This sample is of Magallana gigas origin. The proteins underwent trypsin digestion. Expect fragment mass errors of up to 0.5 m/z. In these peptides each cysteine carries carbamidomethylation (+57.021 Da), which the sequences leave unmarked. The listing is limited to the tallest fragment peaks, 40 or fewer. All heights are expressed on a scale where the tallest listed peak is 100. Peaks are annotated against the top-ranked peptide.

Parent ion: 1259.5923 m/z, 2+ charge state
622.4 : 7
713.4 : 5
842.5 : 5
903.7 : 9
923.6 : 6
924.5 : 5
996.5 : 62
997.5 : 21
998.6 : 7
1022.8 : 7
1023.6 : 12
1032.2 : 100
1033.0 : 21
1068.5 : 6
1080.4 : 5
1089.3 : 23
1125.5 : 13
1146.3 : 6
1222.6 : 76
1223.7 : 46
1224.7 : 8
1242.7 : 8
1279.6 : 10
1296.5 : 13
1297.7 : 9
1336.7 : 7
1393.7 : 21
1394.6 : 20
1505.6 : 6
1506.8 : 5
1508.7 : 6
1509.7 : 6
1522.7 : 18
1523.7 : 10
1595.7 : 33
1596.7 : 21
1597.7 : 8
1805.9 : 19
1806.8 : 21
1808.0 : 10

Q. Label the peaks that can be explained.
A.
- y(6), 622.4
- y(9) +PNY, 996.5
- y(11) +PE, 1222.6
- y(12) +N, 1336.7
- y(14) +DG, 1508.7
- y(15) +S, 1595.7
- y(17) +PI, 1805.9
- y(17)²⁺, 903.7
- y(19)²⁺ +PC, 1032.2
- y(20)²⁺ +N, 1089.3
- b(6), 713.4
- b(8) +PI, 923.6
- b(12), 1296.5
- b(14) +PE, 1522.7
- b(12)-NH3, 1279.6
- b(14)-NH3, 1505.6
- y(10) or b(10), 1125.5
- y(13) or b(13), 1393.7
- y(9) isotope, 997.5
- y(11) isotope, 1223.7
- b(12) isotope, 1297.7
- b(14)-NH3 isotope, 1506.8
- y(14) isotope, 1509.7
- b(14) isotope, 1523.7
- y(15) isotope, 1596.7
- y(17) isotope, 1806.8

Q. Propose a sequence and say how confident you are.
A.
1. IDINPCPISDGNPEPNYFAGTAR, almost certain, 99%

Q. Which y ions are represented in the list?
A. y6, y9, y11, y12, y14, y15, y17, y19 and y20.